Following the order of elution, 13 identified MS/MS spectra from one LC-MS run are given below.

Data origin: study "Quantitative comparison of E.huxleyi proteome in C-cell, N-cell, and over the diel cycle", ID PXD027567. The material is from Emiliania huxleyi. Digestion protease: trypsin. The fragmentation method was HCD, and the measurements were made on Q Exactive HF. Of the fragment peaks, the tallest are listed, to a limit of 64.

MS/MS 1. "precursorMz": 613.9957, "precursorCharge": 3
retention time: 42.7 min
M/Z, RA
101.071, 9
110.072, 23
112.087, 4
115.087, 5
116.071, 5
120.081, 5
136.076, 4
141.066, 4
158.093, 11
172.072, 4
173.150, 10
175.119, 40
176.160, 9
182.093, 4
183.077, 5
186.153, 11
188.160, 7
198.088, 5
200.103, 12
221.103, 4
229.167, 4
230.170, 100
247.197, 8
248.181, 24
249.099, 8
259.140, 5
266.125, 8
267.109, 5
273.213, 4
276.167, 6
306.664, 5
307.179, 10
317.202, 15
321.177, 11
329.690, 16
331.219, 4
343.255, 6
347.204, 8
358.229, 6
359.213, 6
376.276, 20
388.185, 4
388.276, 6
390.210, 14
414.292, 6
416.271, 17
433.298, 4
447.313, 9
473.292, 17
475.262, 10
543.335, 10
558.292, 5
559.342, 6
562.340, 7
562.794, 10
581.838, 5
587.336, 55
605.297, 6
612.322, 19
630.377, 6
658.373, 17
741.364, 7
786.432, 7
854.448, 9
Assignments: immonium Q at 101.07 | immonium H at 110.07 | immonium R-NH3 at 112.09 | y1-NH3 at 158.09 | y1 at 175.12 | whole tag at 230.17 | y2-NH3 at 259.14 | y2 at 276.17 | y5++ at 306.66 | b1 at 317.20 | y3 at 347.20 | a2 at 388.28 | b2 at 416.27 | b3 at 473.29 | y4 at 475.26 | a4 at 559.34 | b4 at 587.34 | y5 at 612.32 | a5 at 630.38 | b5 at 658.37 | y6 at 741.36 | b6 at 786.43 | y7 at 854.45
Sequences that fit:
  [TMT6plex]-SVGNAQAQLEHQATR picked at isotope +1 (99%)
Theoretical neutral mass: 1837.9598 Da
Share of listed intensity explained: 56%
From protein: Pre-mRNA-splicing factor SPF27 (EMIHUDRAFT_233271, R1F9H9)
Precursor neutral mass: 1838.965 Da (M+1 peak)

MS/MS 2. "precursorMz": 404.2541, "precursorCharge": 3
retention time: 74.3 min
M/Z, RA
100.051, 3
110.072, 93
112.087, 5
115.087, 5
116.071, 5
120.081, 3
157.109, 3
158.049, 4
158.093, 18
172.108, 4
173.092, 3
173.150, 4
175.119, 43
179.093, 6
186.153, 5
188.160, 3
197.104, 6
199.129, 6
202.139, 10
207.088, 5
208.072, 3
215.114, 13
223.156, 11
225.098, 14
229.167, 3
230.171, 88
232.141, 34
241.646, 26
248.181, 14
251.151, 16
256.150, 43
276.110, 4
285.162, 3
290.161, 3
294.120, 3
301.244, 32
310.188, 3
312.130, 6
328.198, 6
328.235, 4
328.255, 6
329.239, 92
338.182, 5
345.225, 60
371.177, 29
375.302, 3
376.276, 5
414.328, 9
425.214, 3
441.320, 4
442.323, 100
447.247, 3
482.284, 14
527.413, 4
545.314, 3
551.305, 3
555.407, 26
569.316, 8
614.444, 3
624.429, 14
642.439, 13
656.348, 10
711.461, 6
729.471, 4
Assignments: immonium H at 110.07 | immonium R-NH3 at 112.09 | y1-H2O at 157.11 | y1-NH3 at 158.09 | y1 at 175.12 | int SH-CO at 197.10 | int SH-H2O at 207.09 | y2-NH3 at 215.11 | int HL-CO at 223.16 | int SH at 225.10 | whole tag at 230.17 | y2 at 232.14 | y4++ at 241.65 | int HL at 251.15 | y5++ at 285.16 | int SSH-H2O at 294.12 | a1 at 301.24 | int SSH at 312.13 | y3-NH3 at 328.20 | b1 at 329.24 | int SHL at 338.18 | y3 at 345.23 | a2 at 414.33 | int LSSH at 425.21 | b2 at 442.32 | y4 at 482.28 | a3 at 527.41 | y5-H2O at 551.31 | b3 at 555.41 | y5 at 569.32 | a4 at 614.44 | b4-H2O at 624.43 | b4 at 642.44 | y6 at 656.35 | b5-H2O at 711.46 | b5 at 729.47
Sequences that fit:
  [TMT6plex]-VLLSSHLGR (99%)
Theoretical neutral mass: 1209.7396 Da
Share of listed intensity explained: 81%
Precursor neutral mass: 1209.740 Da

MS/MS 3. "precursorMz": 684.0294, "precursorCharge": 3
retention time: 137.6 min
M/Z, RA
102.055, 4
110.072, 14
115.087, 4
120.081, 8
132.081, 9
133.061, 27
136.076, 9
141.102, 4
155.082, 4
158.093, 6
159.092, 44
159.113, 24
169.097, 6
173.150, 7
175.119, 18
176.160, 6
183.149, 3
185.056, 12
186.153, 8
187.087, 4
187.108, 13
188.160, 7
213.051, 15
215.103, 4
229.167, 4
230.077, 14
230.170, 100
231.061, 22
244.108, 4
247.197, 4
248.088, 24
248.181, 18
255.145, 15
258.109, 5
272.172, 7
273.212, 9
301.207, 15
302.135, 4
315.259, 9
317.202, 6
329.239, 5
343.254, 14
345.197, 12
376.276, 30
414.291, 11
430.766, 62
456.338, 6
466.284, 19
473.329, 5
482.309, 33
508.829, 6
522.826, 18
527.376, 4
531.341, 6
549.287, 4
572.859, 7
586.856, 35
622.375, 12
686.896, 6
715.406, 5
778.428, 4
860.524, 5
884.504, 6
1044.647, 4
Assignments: immonium E at 102.06 | y1 at 133.06 | immonium W at 159.09 | y2-H2O at 230.08 | whole tag at 230.17 | y2-NH3 at 231.06 | y2 at 248.09 | int ADA at 258.11 | int SVD at 302.14 | b1 at 317.20 | b4++ at 430.77 | b5++ at 466.28 | b6++ at 522.83 | b7++ at 586.86 | b8++ at 622.38 | b9++ at 686.90 | b10++ at 715.41 | b4 at 860.52 | b6 at 1044.65
Sequences that fit:
  [TMT6plex]-SK[TMT6plex]ADALQAEGWSVDN picked at isotope +1 (99%)
Theoretical neutral mass: 2048.0580 Da
Share of listed intensity explained: 49%
Precursor neutral mass: 2049.066 Da (M+1 peak)

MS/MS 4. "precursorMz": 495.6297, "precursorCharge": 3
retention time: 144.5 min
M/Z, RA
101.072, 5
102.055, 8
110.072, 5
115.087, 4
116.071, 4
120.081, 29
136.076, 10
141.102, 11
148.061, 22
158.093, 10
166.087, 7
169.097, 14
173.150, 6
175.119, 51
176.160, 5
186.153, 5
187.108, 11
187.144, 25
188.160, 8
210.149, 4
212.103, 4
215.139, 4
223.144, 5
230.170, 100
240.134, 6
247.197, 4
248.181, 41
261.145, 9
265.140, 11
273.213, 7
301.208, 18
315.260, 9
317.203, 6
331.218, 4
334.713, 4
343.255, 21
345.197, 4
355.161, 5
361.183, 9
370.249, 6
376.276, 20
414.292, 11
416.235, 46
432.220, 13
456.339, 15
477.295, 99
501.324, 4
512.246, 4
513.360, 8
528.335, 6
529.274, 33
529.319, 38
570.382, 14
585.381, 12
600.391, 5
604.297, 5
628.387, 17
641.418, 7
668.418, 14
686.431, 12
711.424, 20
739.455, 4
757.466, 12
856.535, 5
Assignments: immonium E at 102.06 | y1-NH3 at 158.09 | y1 at 175.12 | whole tag at 230.17 | int PAA at 240.13 | y5++ at 265.14 | a1 at 315.26 | b1 at 343.26 | int PAAD at 355.16 | y3 at 361.18 | y4 at 432.22 | b2 at 456.34 | y5-NH3 at 512.25 | y5 at 529.27 | b3 at 585.38 | b4-H2O at 668.42 | b4 at 686.43 | b5-H2O at 739.46 | b5 at 757.47 | b6 at 856.54
Sequences that fit:
  [TMT6plex]-LLETAVVPAADR picked at isotope +1 (99%)
Theoretical neutral mass: 1482.8609 Da
Share of listed intensity explained: 38%
Precursor neutral mass: 1483.867 Da (M+1 peak)

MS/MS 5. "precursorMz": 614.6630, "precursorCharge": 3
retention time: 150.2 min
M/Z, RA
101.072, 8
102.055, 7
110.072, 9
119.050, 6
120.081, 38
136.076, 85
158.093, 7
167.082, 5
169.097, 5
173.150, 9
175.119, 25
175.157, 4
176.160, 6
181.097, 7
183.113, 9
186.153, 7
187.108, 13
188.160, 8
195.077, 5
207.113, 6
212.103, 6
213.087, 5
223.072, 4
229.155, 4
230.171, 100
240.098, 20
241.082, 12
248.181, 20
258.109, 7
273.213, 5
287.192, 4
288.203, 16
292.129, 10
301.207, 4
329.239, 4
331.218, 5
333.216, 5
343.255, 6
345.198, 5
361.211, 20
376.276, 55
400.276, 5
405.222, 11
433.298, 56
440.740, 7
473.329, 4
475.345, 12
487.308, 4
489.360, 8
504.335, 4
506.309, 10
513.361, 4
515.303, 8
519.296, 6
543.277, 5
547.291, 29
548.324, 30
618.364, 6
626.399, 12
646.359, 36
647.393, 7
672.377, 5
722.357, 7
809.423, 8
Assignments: immonium Q at 101.07 | immonium E at 102.06 | immonium Y at 136.08 | whole tag at 230.17 | a1 at 333.22 | b1 at 361.21 | y1 at 376.28 | y2 at 433.30 | a2 at 519.30 | b2 at 547.29 | y3 at 548.32 | a3 at 618.36 | b3 at 646.36 | y4 at 647.39 | b4 at 809.42
Sequences that fit:
  [TMT6plex]-MWVYQEQVDGK[TMT6plex] picked at isotope +1 (99%)
Theoretical neutral mass: 1839.9595 Da
Share of listed intensity explained: 53%
Precursor neutral mass: 1840.967 Da (M+1 peak)

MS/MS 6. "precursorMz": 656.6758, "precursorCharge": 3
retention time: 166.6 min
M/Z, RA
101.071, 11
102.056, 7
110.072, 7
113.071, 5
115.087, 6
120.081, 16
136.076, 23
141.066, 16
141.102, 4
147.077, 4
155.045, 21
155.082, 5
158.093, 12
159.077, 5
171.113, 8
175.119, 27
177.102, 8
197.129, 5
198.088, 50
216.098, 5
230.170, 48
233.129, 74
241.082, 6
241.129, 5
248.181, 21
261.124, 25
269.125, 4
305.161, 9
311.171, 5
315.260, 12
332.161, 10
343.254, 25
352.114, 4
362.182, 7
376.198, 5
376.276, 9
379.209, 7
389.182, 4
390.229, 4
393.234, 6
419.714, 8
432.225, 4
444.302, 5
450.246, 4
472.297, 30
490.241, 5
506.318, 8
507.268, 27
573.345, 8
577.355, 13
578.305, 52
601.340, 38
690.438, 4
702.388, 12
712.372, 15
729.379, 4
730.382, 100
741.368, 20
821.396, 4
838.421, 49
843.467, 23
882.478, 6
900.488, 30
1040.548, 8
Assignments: immonium E at 102.06 | immonium F at 120.08 | immonium Y at 136.08 | int AS-H2O at 141.07 | y1-NH3 at 158.09 | int AS at 159.08 | int LG at 171.11 | y1 at 175.12 | int GAS-H2O at 198.09 | int GAS at 216.10 | whole tag at 230.17 | int PY-CO at 233.13 | int PY at 261.12 | y2-NH3 at 305.16 | a1 at 315.26 | int APY at 332.16 | b1 at 343.25 | y3-NH3 at 362.18 | y3 at 379.21 | int PYAG at 389.18 | y8++ at 419.71 | a2 at 444.30 | y4 at 450.25 | b2 at 472.30 | y5-NH3 at 490.24 | y5 at 507.27 | a3 at 573.35 | y6 at 578.31 | b3 at 601.34 | a4 at 702.39 | b4-H2O at 712.37 | b4 at 730.38 | y7 at 741.37 | y8-NH3 at 821.40 | y8 at 838.42 | b5 at 843.47 | b6-H2O at 882.48 | b6 at 900.49 | b8-H2O at 1040.55
Sequences that fit:
  [TMT6plex]-IEEELGASAPYAGAGFR picked at isotope +1 (99%)
Theoretical neutral mass: 1965.9999 Da
Share of listed intensity explained: 82%
From protein: phosphopyruvate hydratase (EMIHUDRAFT_465926, R1D5G4)
Precursor neutral mass: 1967.006 Da (M+1 peak)

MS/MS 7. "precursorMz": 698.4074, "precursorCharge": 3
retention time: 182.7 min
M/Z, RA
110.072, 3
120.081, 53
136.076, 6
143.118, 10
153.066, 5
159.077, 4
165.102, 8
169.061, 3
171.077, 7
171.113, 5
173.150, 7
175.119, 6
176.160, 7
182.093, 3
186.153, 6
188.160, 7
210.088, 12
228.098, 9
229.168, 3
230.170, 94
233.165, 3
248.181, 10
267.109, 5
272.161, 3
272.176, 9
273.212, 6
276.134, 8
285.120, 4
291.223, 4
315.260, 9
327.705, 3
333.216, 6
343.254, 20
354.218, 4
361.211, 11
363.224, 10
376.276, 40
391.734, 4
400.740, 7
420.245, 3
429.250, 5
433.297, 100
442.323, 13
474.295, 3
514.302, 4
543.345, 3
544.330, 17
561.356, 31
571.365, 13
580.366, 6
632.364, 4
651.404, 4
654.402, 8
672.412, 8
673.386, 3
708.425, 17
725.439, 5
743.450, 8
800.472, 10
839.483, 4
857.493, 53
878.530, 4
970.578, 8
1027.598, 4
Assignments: immonium F at 120.08 | int GI-CO at 143.12 | int TG at 159.08 | int GI at 171.11 | whole tag at 230.17 | int TGL at 272.16 | int FQ at 276.13 | a1 at 315.26 | b1 at 343.25 | y1 at 376.28 | y2 at 433.30 | b2 at 442.32 | y3-H2O at 543.35 | y3-NH3 at 544.33 | y3 at 561.36 | b3 at 571.37 | b4-H2O at 654.40 | b4 at 672.41 | y4 at 708.43 | b5-H2O at 725.44 | b5 at 743.45 | b6 at 800.47 | b7-H2O at 839.48 | b7 at 857.49 | y6 at 878.53 | b8 at 970.58 | b9 at 1027.60
Sequences that fit:
  [TMT6plex]-IVETAGGIGSTGLFQGK[TMT6plex] (99%)
Theoretical neutral mass: 2092.1934 Da
Share of listed intensity explained: 72%
From protein: Fructose-1,6-bisphosphatase, cytosolic (EMIHUDRAFT_434018, R1FII8)
Precursor neutral mass: 2092.200 Da

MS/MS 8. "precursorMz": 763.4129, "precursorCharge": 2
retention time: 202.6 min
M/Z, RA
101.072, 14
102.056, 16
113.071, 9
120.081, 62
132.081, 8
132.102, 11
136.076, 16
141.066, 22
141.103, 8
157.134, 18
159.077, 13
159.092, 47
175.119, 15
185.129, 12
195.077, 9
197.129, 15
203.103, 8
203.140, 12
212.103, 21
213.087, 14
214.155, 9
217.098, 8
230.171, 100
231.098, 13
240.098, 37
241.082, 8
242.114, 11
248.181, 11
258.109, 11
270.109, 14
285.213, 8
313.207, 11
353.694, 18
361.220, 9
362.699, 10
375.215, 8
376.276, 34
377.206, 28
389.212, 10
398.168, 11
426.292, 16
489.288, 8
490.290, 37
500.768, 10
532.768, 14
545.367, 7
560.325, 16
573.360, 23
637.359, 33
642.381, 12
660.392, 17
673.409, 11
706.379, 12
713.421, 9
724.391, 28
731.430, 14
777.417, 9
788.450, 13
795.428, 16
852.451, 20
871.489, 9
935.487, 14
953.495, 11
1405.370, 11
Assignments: immonium Q at 101.07 | immonium E at 102.06 | immonium F at 120.08 | y1 at 132.10 | y2-H2O at 185.13 | y2 at 203.14 | whole tag at 230.17 | b1 at 377.21 | b2-CH4SO at 426.29 | b2 at 490.29 | b3-CH4SO at 573.36 | b3 at 637.36 | b4-CH4SO at 660.39 | b4-H2O at 706.38 | b4 at 724.39 | b5-CH4SO at 731.43 | b5-H2O at 777.42 | b6-CH4SO at 788.45 | b5 at 795.43 | b6 at 852.45 | b7-H2O at 935.49 | b7 at 953.50
Sequences that fit:
  [TMT6plex]-M[Oxidation]IFSAGTEQLAL (99%)
Theoretical neutral mass: 1524.8061 Da
Share of listed intensity explained: 48%
From protein: Uncharacterized protein (EMIHUDRAFT_106019, R1BFX6)
Precursor neutral mass: 1524.811 Da

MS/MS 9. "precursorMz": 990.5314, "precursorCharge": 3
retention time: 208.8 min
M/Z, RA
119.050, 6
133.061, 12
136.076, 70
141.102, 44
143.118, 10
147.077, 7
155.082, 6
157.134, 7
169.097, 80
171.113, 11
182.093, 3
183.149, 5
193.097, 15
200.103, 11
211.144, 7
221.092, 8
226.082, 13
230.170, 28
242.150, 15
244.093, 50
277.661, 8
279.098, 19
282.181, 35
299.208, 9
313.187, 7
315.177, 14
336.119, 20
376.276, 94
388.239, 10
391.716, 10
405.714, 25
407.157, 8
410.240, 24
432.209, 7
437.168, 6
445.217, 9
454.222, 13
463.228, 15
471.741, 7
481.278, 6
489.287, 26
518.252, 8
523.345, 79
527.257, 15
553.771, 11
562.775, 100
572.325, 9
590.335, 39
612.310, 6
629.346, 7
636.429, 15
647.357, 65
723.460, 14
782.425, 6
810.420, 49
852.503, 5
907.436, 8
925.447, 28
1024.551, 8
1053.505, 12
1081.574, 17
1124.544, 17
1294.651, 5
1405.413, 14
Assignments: immonium Y at 136.08 | int PA-CO at 141.10 | int AV-CO at 143.12 | int PA at 169.10 | int AV at 171.11 | int LP-CO at 183.15 | int GY-CO at 193.10 | int QA at 200.10 | int LP at 211.14 | int GY at 221.09 | whole tag at 230.17 | int LQ at 242.15 | int DQ at 244.09 | int YD at 279.10 | int ALP at 282.18 | int ALQ at 313.19 | int GYD at 336.12 | y1 at 376.28 | b2 at 388.24 | int YDQ at 407.16 | int PALQ at 410.24 | int TGYD at 437.17 | int PALQA at 481.28 | b3 at 489.29 | y2 at 523.35 | b4-H2O at 572.33 | b4 at 590.34 | b5-H2O at 629.35 | y3 at 636.43 | b5 at 647.36 | y4 at 723.46 | a6 at 782.43 | b6 at 810.42 | y5 at 852.50 | b7-H2O at 907.44 | b7 at 925.45 | y7 at 1024.55 | b8 at 1053.51 | y8 at 1081.57 | b9 at 1124.54 | b11 at 1294.65
Sequences that fit:
  [TMT6plex]-GTTTGYDQAVALPALQAGGDESLFK[TMT6plex] picked at isotope +1 (99%)
Theoretical neutral mass: 2967.5595 Da
Share of listed intensity explained: 75%
From protein: Oxygen-evolving enhancer protein 1 of photosystem II (PSBO_2, R1D369)
Precursor neutral mass: 2968.572 Da (M+1 peak)

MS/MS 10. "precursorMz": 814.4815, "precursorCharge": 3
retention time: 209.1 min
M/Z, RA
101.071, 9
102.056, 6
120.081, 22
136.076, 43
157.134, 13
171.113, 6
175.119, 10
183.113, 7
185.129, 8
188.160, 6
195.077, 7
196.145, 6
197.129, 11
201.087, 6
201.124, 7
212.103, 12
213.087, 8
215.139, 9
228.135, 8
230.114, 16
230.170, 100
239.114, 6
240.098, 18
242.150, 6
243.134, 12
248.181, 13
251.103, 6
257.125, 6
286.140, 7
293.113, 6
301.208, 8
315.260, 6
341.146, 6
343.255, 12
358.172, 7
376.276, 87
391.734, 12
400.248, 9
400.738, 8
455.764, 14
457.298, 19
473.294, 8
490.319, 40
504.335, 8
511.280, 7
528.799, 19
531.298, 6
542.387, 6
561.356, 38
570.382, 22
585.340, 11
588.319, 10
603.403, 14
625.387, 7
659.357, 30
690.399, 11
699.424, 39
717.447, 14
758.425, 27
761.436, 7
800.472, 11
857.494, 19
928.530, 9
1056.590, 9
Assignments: immonium Q at 101.07 | immonium E at 102.06 | whole tag at 230.17 | a1 at 315.26 | b1 at 343.26 | int TQQ at 358.17 | y1 at 376.28 | b2 at 457.30 | y2-NH3 at 473.29 | y2 at 490.32 | a3 at 542.39 | b3 at 570.38 | y3 at 603.40 | b4 at 699.42 | y4 at 717.45 | b5 at 800.47 | b6 at 928.53 | b7 at 1056.59
Sequences that fit:
  [TMT6plex]-LNLETQQLALEQLNLNK[TMT6plex] picked at isotope +1 (99%)
Theoretical neutral mass: 2439.4103 Da
Share of listed intensity explained: 43%
From protein: Vacuolar protein sorting protein 32 (VPS32, R1DXH6)
Precursor neutral mass: 2440.423 Da (M+1 peak)

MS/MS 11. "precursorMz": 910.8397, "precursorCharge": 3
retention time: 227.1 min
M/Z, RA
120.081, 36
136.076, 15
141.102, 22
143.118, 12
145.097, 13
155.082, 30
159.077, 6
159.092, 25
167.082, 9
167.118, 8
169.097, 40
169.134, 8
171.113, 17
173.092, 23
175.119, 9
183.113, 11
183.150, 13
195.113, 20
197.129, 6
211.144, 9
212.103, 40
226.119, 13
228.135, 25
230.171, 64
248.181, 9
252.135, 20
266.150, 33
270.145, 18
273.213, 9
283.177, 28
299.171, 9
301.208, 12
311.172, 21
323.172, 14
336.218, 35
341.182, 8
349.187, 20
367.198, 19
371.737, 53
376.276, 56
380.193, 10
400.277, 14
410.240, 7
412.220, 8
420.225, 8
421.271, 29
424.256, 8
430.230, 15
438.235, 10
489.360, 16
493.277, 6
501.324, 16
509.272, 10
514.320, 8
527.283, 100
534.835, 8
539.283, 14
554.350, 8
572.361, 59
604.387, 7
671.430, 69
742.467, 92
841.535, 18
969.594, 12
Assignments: immonium W at 159.09 | int PGG at 212.10 | int APG at 226.12 | whole tag at 230.17 | int PAT-H2O at 252.14 | int PPA at 266.15 | int PAT at 270.15 | a1 at 273.21 | int AVQ at 299.17 | b1 at 301.21 | int PGGV at 311.17 | int PATA at 341.18 | int TPPA at 367.20 | b2 at 400.28 | y5-H2O at 412.22 | int PGGVL at 424.26 | y5 at 430.23 | int PPATA at 438.24 | b3 at 501.32 | y6-H2O at 509.27 | y6 at 527.28 | int PGGVLD at 539.28 | b4-H2O at 554.35 | b4 at 572.36 | b5 at 671.43 | b6 at 742.47 | b7 at 841.54 | b8 at 969.59
Sequences that fit:
  [TMT6plex]-AVTAVAVQVAPGGVLDAPAWTPPATAA (90%)
Theoretical neutral mass: 2729.4955 Da
Share of listed intensity explained: 54%
From protein: Uncharacterized protein (EHUX00137_LOCUS36643, A0A7S3WVM5)
Precursor neutral mass: 2729.497 Da

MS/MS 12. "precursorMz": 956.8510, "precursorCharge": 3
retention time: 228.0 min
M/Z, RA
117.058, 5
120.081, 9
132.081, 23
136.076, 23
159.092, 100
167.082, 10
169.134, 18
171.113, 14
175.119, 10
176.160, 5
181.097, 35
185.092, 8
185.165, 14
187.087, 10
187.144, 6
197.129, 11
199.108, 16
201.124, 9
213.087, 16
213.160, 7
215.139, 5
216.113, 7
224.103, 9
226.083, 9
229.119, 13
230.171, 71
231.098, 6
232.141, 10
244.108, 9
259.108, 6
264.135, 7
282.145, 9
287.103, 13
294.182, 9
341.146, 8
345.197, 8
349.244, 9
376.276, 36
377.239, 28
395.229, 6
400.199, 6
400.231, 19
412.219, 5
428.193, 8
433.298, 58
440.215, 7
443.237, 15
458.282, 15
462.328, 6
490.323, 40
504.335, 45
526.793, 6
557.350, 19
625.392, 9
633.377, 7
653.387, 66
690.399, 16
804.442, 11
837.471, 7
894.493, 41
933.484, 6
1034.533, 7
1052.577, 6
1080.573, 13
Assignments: immonium F at 120.08 | immonium Y at 136.08 | immonium W at 159.09 | int PS-H2O at 167.08 | int TP-CO at 171.11 | int TP-H2O at 181.10 | int PS at 185.09 | int LV-CO at 185.17 | int TL-CO at 187.14 | int TL-H2O at 197.13 | int TP at 199.11 | int VE-CO at 201.12 | int ET-H2O at 213.09 | int LV at 213.16 | int TL at 215.14 | int GW-CO at 216.11 | int VE at 229.12 | whole tag at 230.17 | int ET at 231.10 | int GW at 244.11 | a1 at 349.24 | y1 at 376.28 | b1 at 377.24 | int PSGW at 428.19 | y2 at 433.30 | a2 at 462.33 | b2 at 490.32 | y3 at 504.34 | a3 at 625.39 | y4 at 633.38 | b3 at 653.39 | y5 at 690.40 | y6 at 804.44 | b5 at 837.47 | b6 at 894.49 | y7 at 933.48 | y8 at 1034.53 | a7 at 1052.58 | b7 at 1080.57
Sequences that fit:
  [TMT6plex]-FLYPSGWLVETPTLTENGEAGK[TMT6plex] picked at isotope +1 (99%)
Theoretical neutral mass: 2866.5159 Da
Share of listed intensity explained: 76%
Precursor neutral mass: 2867.531 Da (M+1 peak)

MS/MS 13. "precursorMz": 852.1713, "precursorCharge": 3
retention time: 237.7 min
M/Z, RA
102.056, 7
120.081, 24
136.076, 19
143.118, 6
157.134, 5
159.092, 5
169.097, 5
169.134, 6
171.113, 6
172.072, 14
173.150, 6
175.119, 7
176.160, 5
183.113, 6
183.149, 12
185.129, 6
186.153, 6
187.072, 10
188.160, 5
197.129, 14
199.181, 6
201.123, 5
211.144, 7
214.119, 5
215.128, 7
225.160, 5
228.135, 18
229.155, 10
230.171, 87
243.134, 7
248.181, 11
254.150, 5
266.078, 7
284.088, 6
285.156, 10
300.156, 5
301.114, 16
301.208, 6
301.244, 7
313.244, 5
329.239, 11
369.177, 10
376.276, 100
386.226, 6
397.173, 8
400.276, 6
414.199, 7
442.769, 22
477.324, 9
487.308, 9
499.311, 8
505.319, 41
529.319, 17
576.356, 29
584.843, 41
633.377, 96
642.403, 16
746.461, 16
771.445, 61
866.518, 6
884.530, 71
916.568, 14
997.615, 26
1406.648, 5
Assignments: immonium E at 102.06 | int GL-CO at 143.12 | int LA-CO at 157.13 | int GL at 171.11 | int NG at 172.07 | int LA at 185.13 | int GE at 187.07 | int GVG at 214.12 | int LN at 228.14 | whole tag at 230.17 | int EL at 243.13 | int LNG at 285.16 | int GEL at 300.16 | int NGE at 301.11 | a1 at 301.24 | b1 at 329.24 | y1 at 376.28 | b2 at 400.28 | int LNGE at 414.20 | y2-H2O at 487.31 | y8-H2O++ at 499.31 | y2 at 505.32 | b3 at 529.32 | y3 at 576.36 | y4 at 633.38 | b4 at 642.40 | y5 at 746.46 | b5 at 771.45 | b6-H2O at 866.52 | b6 at 884.53 | y7 at 916.57 | b7 at 997.62
Sequences that fit:
  [TMT6plex]-VAELEILNGELAGVGLLGAEK[TMT6plex] picked at isotope +1 (99%)
Theoretical neutral mass: 2552.4831 Da
Share of listed intensity explained: 71%
Precursor neutral mass: 2553.492 Da (M+1 peak)